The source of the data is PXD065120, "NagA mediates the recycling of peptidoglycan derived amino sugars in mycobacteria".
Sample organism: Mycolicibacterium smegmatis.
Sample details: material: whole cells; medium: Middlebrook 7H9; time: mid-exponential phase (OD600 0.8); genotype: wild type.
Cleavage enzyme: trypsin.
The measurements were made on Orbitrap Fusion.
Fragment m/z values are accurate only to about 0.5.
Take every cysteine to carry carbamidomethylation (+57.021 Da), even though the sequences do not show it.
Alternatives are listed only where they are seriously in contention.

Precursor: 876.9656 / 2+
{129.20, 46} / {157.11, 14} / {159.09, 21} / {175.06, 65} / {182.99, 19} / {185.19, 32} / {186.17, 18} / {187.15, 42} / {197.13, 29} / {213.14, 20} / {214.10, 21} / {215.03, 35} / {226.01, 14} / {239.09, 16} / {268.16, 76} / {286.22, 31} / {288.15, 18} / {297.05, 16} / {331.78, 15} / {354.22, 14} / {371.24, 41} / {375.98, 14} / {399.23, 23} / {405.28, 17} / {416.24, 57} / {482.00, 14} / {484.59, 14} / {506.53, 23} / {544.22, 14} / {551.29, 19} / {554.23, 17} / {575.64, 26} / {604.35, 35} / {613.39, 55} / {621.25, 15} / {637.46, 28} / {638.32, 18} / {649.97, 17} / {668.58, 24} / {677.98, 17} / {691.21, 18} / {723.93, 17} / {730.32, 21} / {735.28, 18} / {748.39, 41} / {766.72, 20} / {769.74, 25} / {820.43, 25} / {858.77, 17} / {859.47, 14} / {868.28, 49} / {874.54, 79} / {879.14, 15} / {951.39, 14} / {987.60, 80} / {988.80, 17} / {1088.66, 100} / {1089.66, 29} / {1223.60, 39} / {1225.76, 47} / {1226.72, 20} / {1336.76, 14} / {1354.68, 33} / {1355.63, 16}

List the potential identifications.
LTAIEHTLGSAQDQLR
Confidence in the match: 99%
Not ruled out: none

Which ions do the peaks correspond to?
157.11 [y1-18], 175.06 [y1], 187.15 [a2], 197.13 [b2-18], 215.03 [b2], 268.16 [b3-18], 286.22 [b3], 288.15 [y2], 371.24 [a4], 399.23 [b4], 416.24 [y3], 613.39 [y11^2], 637.46 [a6], 677.98 [y12^2], 730.32 [y6], 748.39 [b7-18], 820.43 [y15^2], 868.28 [parent-18^2], 874.54 [y8], 987.60 [y9], 1088.66 [y10], 1089.66 [y10 13C], 1225.76 [y11], 1226.72 [y11 13C], 1336.76 [y12-18], 1354.68 [y12], 1355.63 [y12 13C]

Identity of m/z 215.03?
The annotation at m/z 215.03 is b2, which stands for the first 2 residues (LT), charge 1+.

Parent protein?
Acyl-CoA dehydrogenase domain protein (MSMEG_6512, A0R6D7), residues 340 to 355.

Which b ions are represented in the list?
b2, b3 and b4.